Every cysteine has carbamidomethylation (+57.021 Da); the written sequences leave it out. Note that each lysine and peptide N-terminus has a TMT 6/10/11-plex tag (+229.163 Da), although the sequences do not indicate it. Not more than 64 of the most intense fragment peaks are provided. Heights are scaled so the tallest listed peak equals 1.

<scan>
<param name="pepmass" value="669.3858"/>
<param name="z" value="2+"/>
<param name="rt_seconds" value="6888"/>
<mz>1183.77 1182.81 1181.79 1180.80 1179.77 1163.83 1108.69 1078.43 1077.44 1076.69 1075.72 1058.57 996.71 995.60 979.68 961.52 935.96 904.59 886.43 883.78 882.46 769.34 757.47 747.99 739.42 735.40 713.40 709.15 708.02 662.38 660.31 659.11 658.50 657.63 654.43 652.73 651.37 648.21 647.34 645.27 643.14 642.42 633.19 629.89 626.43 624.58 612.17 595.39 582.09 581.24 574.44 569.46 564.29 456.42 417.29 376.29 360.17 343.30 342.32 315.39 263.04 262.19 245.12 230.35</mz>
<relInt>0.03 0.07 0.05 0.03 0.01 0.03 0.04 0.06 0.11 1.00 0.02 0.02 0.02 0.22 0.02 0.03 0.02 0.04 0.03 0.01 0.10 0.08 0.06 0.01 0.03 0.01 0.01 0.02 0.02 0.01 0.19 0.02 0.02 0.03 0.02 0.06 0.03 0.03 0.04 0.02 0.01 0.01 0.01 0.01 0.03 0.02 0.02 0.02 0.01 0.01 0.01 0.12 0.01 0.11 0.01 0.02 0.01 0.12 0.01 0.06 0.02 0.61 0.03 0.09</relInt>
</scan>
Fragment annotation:
1076.69  b8
262.19  y2
995.60  y9
660.31  precursor-H2O++
569.46  b3
343.30  b1
456.42  b2
882.46  y8
769.34  y7
315.39  a1
757.47  b5
904.59  b6
651.37  y6-NH3
961.52  b7
1163.83  b9
245.12  y2-NH3
376.29  y7-H2O++
996.71  y9 isotope
Peptide matches:
#1 ILLTSFGDSR | almost certain
Modifications: only the fixed ones
Chemical formula: C57[13C]4H101N14[15N]O18
Precursor mass error: +1.3 ppm
Matched intensity: 71%
Cleavages seen: 8 of 9
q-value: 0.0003
Protein's organism: Paratrimastix pyriformis
Measured neutral mass: 1336.757 Da

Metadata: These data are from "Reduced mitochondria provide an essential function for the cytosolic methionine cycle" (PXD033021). The sample was prepared from Paratrimastix pyriformis. The sample: material: cells; tmt channels: differential centrifugation subcellular fractions (LOPIT). Proteins were cut into peptides with trypsin. Spectra from Orbitrap Fusion, fragmentation method CID. Fragments were measured at unit resolution, so match them within 0.5 m/z.